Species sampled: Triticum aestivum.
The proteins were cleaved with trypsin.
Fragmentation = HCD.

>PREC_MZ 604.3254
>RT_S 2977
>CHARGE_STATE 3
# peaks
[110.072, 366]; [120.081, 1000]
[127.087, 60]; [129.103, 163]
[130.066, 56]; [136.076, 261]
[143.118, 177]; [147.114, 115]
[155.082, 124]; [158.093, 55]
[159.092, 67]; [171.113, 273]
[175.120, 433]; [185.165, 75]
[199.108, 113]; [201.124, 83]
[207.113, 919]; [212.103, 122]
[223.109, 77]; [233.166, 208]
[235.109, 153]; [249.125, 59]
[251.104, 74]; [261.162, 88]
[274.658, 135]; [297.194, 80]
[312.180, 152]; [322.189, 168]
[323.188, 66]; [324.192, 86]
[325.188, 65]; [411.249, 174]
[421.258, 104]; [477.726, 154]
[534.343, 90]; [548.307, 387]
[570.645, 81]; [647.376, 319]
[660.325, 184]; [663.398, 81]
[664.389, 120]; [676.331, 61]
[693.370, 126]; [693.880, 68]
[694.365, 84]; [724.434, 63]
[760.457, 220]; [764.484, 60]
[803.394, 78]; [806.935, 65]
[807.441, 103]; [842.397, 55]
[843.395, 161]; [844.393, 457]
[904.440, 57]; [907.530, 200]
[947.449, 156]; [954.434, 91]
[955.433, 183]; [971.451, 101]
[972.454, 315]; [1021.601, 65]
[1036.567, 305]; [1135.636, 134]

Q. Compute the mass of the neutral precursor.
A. First m/z − 1.00728, then × 3: 1809.954 Da.

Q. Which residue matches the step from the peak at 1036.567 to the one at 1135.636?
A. That is a gap of 99.069, so it matches valine (V) (residue mass 99.068).

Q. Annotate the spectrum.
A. 110.07 immonium H; 120.08 immonium F; 127.09 int. PG-CO; 136.08 immonium Y; 155.08 int. PG; 158.09 y1-NH3; 171.11 a2; 175.12 y1; 199.11 b2; 201.12 int. LS; 212.10 int. PGG; 223.11 int. SY-CO; 233.17 int. FL-CO; 251.10 int. SY; 261.16 int. FL; 274.66 y4^2; 312.18 y2; 324.19 y5^2; 325.19 int. PGGL; 411.25 y3; 548.31 y4; 570.65 y15^3; 647.38 y5; 676.33 b7; 693.37 y11^2; 760.46 y6; 806.94 y14^2; 807.44 y14^2 13C; 904.44 b9; 907.53 y7; 1036.57 y8; 1135.64 y9

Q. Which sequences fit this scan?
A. TPGGLSYVEFLVHVHR
ID confidence: high, 99%